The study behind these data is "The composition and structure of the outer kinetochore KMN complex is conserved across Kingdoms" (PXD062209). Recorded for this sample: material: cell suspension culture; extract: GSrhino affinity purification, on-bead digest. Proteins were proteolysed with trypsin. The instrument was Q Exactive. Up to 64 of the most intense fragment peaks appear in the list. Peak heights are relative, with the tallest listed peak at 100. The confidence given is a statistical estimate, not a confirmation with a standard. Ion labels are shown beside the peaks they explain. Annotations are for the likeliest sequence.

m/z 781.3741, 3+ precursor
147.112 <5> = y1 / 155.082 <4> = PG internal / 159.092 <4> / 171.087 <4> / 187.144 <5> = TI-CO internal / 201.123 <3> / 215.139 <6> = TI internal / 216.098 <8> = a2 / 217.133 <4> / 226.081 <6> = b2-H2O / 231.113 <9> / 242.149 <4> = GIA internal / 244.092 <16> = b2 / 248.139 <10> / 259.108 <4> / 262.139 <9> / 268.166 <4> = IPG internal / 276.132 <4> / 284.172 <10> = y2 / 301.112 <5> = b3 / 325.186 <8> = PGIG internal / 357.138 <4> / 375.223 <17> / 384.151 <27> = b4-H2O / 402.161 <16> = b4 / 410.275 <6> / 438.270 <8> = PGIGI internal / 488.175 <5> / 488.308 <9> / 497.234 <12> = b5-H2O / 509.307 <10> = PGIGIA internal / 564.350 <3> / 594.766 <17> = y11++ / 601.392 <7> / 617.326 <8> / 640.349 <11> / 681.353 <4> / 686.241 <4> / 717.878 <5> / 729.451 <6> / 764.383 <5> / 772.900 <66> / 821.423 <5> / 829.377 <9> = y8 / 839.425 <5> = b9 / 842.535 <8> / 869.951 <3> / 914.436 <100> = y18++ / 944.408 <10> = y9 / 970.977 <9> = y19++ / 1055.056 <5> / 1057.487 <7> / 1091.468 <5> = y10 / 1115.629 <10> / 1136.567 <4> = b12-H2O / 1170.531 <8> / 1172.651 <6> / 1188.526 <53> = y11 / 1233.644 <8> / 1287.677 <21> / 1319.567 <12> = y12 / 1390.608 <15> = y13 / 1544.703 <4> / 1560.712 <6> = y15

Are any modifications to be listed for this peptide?
No, none.

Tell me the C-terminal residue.
K (lysine).

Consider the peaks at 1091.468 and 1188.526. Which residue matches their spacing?
The gap amounts to 97.058; the matching residue is proline (P) at residue mass 97.053.

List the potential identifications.
NEGTIPGIGIAMPFDASSQGDHK (prob. 99%)

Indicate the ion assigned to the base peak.
m/z 914.436 is labelled y18++, which refers to the last 18 residues (PGIGIAMPFDASSQGDHK), charge 2+.

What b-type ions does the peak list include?
b2, b3, b4 and b9.